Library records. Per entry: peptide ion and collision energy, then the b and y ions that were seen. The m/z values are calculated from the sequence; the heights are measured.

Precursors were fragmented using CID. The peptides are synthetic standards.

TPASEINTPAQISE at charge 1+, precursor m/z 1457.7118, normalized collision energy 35
476.235 2 y4+
486.219 1 b5+
547.272 1 y5+
599.304 8 b6+
644.325 47 y6+
713.346 15 b7+
745.373 18 y7+
814.394 40 b8+
859.416 17 y8+
911.447 2 b9+
972.500 9 y9+
982.484 9 b10+
1101.542 2 y10+
1110.543 30 b11+
1188.574 27 y11+
1223.627 100 b12+
1259.611 5 y12+
1310.659 24 b13+
1356.664 3 y13+

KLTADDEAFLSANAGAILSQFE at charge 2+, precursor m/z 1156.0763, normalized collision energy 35
343.234 1 b3+
414.271 1 b4+
423.187 3 y3+
510.219 10 y4+
529.298 4 b5+
596.298 1 b11++
623.304 18 y5+
644.325 6 b6+
724.357 1 b14++
736.388 15 y6+
752.868 1 b15++
773.368 7 b7+
788.386 8 b16++
807.425 4 y7+
844.405 26 b8+
864.446 14 y8+
901.470 6 b18++
935.483 16 y9+
944.986 3 b19++
991.473 48 b9+
1009.015 9 b20++
1049.526 23 y10+
1082.550 41 b21++
1104.557 100 b10+
1120.563 19 y11+
1191.589 30 b11+
1207.595 36 y12+
1262.626 34 b12+
1320.679 25 y13+
1376.669 19 b13+
1447.706 30 b14+
1467.748 12 y14+
1504.728 7 b15+
1538.785 6 y15+
1575.765 23 b16+
1667.828 2 y16+
1688.849 33 b17+
1782.854 2 y17+
1801.933 26 b18+
1888.965 7 b19+
1897.881 1 y18+
1968.919 1 y19+

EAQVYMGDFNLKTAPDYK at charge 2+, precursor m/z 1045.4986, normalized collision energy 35
310.176 19 y2+
329.146 6 b3+
425.203 5 y3+
428.214 3 b4+
522.256 61 y4+
525.285 3 y9++
591.277 15 b5+
593.293 26 y5+
598.819 5 y10++
656.333 6 y11++
684.843 6 y12++
694.341 44 y6+
698.832 4 b12++
722.318 12 b6+
749.356 5 b13++
750.364 8 y13++
779.339 8 b7+
784.874 1 b14++
822.436 34 y7+
831.895 35 y14++
833.401 6 b15++
881.429 35 y15++
894.366 19 b8+
935.520 17 y8+
945.459 16 y16++
972.446 15 b17++
980.977 26 y17++
1049.563 1 y9+
1155.478 8 b10+
1196.631 65 y10+
1268.562 35 b11+
1311.658 29 y11+
1368.679 100 y12+
1396.657 4 b12+
1497.704 20 b13+
1499.720 81 y13+
1568.741 58 b14+
1662.783 60 y14+
1665.794 4 b15+
1780.821 96 b16+
1889.910 1 y16+
1960.947 1 y17+

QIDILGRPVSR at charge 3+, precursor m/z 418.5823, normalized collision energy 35
175.119 1 y1+
229.640 2 y4++
242.150 3 b2+
262.151 3 y2+
307.690 2 y5++
336.201 61 y6++
357.177 1 b3+
392.743 100 y7++
398.737 1 b7++
449.285 14 y8++
458.272 7 y4+
496.798 1 b9++
506.799 42 y9++
540.314 1 b10++
563.341 9 y10++
583.345 1 b5+
640.366 1 b6+
671.395 1 y6+
796.468 1 b7+

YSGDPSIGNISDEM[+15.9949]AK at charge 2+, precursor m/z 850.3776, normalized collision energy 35
251.103 2 b2+
308.124 1 b3+
365.185 2 y3+
423.151 24 b4+
462.211 1 y8++
494.228 10 y4+
520.204 2 b5+
547.263 1 y10++
590.779 1 y11++
607.236 14 b6+
609.255 5 y5+
639.306 100 y12++
696.287 37 y6+
720.320 37 b7+
725.330 11 y14++
768.846 5 y15++
777.341 6 b8+
809.371 16 y7+
891.384 5 b9+
923.414 11 y8+
980.435 85 y9+
1004.468 16 b10+
1091.500 3 b11+
1093.519 13 y10+
1180.551 6 y11+
1206.527 8 b12+
1277.604 73 y12+
1335.570 3 b13+
1392.631 1 y13+
1449.653 2 y14+
1482.605 1 b14+
1536.685 1 y15+
1553.642 2 b15+

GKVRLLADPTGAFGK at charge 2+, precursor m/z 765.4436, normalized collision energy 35
285.192 1 b3+
339.184 1 y7++
351.203 5 y3+
422.240 1 y4+
427.266 1 b8++
432.217 1 y9++
441.293 2 b4+
475.793 1 b9++
479.261 4 y5+
526.317 1 b10++
554.377 2 b5+
554.827 2 b11++
580.309 1 y6+
590.346 7 b12++
623.351 1 y12++
663.880 5 b13++
667.461 4 b6+
672.885 2 y13++
677.362 82 y7+
692.391 6 b14++
736.933 1 y14++
738.498 7 b7+
792.389 3 y8+
853.525 100 b8+
863.426 3 y9+
950.578 1 b9+
976.510 1 y10+
1051.626 1 b10+
1089.594 2 y11+
1108.647 2 b11+
1179.684 7 b12+
1245.695 1 y12+
1326.753 5 b13+
1344.763 1 y13+
1383.774 1 b14+